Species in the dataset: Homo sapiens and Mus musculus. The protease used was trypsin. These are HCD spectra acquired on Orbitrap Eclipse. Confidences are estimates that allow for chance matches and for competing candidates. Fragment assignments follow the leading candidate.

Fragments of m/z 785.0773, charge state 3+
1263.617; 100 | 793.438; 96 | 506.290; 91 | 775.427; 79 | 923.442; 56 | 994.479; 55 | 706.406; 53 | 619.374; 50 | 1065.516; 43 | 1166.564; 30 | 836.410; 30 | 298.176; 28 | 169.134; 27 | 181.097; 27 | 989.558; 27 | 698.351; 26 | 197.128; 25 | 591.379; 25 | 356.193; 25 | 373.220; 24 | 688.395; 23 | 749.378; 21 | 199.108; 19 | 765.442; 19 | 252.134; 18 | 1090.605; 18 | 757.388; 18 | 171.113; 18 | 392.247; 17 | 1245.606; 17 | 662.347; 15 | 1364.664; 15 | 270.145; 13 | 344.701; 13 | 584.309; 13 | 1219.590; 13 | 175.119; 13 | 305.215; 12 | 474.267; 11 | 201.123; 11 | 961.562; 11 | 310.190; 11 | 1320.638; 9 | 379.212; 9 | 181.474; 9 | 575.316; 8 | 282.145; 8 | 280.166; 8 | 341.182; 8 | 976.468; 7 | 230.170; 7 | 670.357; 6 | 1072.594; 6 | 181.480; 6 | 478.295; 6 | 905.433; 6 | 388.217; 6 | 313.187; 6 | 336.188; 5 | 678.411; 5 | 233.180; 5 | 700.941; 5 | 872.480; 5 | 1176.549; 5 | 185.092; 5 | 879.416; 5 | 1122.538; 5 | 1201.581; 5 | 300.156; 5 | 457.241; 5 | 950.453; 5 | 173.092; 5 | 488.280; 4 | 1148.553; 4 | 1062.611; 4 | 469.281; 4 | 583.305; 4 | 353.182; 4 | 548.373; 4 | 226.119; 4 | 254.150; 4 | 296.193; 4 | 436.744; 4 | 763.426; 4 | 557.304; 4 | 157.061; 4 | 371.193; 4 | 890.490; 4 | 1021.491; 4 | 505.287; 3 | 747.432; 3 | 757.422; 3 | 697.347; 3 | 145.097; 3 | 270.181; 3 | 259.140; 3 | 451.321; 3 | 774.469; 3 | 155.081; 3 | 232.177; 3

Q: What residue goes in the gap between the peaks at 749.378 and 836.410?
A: The gap equals 87.032 and corresponds to serine (S), which has a residue mass of 87.032.

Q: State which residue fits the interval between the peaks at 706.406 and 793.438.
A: A gap of 87.032 fits serine (S), residue mass 87.032.

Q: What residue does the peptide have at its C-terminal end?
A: The residue is arginine (R).

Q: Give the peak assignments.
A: 145.097 is TA-CO internal, 155.081 is TA-H2O internal, 169.134 is PV-CO internal, 171.113 is TP-CO internal, 173.092 is TA internal, 175.119 is y1, 181.097 is TP-H2O internal, 185.092 is SP internal, 197.128 is PV internal, 199.108 is TP internal, 201.123 is IS internal, 252.134 is PTA-H2O internal, 259.140 is y2-NH3, 270.145 is PTA internal, 280.166 is PVT-H2O internal, 282.145 is TPT-H2O internal, 298.176 is PVT internal, 300.156 is TPT internal, 305.215 is intact tag, 341.182 is PTAA internal, 356.193 is y3-NH3, 371.193 is SSPV internal, 373.220 is y3, 392.247 is b1, 457.241 is y4-NH3, 474.267 is y4, 478.295 is a2, 488.280 is b2-H2O, 506.290 is b2, 557.304 is y5-H2O, 575.316 is y5, 591.379 is a3, 619.374 is b3, 662.347 is y6, 678.411 is a4, 688.395 is b4-H2O, 706.406 is b4, 749.378 is y7, 765.442 is a5, 775.427 is b5-H2O, 793.438 is b5, 836.410 is y8, 872.480 is b6-H2O, 890.490 is b6, 905.433 is y9-H2O, 923.442 is y9, 961.562 is a7, 976.468 is y10-H2O, 989.558 is b7, 994.479 is y10, 1062.611 is a8, 1065.516 is y11, 1072.594 is b8-H2O, 1090.605 is b8, 1148.553 is y12-H2O, 1166.564 is y12, 1245.606 is y13-H2O, 1263.617 is y13, 1364.664 is y14

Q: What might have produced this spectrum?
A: [+304.2071]-SNISSPVTPTAASSSSTTPTR (0.99)